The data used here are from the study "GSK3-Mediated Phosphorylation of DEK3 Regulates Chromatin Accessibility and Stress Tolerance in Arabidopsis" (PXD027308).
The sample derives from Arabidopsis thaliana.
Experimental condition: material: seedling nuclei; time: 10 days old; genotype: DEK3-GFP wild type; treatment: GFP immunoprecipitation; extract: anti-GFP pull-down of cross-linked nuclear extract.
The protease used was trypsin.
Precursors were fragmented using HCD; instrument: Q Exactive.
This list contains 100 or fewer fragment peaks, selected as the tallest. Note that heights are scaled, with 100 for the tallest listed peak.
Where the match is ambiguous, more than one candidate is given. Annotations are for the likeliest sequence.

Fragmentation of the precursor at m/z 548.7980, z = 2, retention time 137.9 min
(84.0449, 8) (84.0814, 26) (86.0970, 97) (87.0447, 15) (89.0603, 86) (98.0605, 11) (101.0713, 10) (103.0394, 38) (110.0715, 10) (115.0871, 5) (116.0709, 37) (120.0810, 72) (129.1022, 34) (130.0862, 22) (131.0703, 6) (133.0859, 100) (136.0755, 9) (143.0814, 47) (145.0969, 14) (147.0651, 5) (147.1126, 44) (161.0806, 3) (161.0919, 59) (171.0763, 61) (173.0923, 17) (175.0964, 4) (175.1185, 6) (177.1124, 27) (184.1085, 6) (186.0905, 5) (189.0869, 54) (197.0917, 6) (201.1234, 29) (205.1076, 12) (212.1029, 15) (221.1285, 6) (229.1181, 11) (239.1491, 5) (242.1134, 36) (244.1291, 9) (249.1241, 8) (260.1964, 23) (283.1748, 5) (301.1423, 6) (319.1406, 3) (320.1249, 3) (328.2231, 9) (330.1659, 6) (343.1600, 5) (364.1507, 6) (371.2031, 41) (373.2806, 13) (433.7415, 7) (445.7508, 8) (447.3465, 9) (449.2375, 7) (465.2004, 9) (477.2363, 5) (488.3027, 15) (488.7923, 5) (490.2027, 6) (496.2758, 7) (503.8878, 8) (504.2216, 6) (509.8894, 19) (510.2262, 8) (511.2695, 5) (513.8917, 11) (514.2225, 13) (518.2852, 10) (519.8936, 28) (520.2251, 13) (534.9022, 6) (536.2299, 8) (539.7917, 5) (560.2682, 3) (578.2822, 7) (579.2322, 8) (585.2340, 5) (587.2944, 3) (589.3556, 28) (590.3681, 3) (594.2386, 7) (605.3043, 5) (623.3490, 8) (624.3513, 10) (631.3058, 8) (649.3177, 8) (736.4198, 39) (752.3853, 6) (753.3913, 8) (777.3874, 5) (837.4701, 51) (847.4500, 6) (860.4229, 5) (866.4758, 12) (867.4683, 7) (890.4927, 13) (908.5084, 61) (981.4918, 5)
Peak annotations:
- y1 +K, 147.1126
- y2 +L, 260.1964
- y3 +I, 373.2806
- y4 +D, 488.3027
- y5 +T, 589.3556
- y6 +F, 736.4198
- y7 +T, 837.4701
- y8 +A, 908.5084
- b2 +ST, 189.0869
- y1-H2O, 129.1022
- y1-NH3, 130.0862
- y8-H2O, 890.4927
- y8-H2O 2+, 445.7508
- y9-H2O 2+, 496.2758
- b2-H2O, 171.0763
- b3-H2O, 242.1134
- b4-H2O, 343.1600
- a2, 161.0919
- parent-H2O 2+, 539.7917
- internal TA-CO, 145.0969
- internal TA, 173.0923
- internal DI-CO, 201.1234
- internal TF-CO, 221.1285
- internal DI, 229.1181
- internal TF, 249.1241
- internal TDI, 330.1659
- internal FTD, 364.1507
- internal TFTD, 465.2004
- internal FTDI, 477.2363
- imm K-NH3, 84.0814
- imm L/I, 86.0970
- imm F, 120.0810
Candidate: STATFTDILK
P(correct): 99%
Elemental formula: C49H81N11O17
Mass error: +0.2 ppm
Share of listed intensity explained: 51%
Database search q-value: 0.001
Neutral mass: 1095.581 Da
Residues whose order the peaks leave open: S1-T2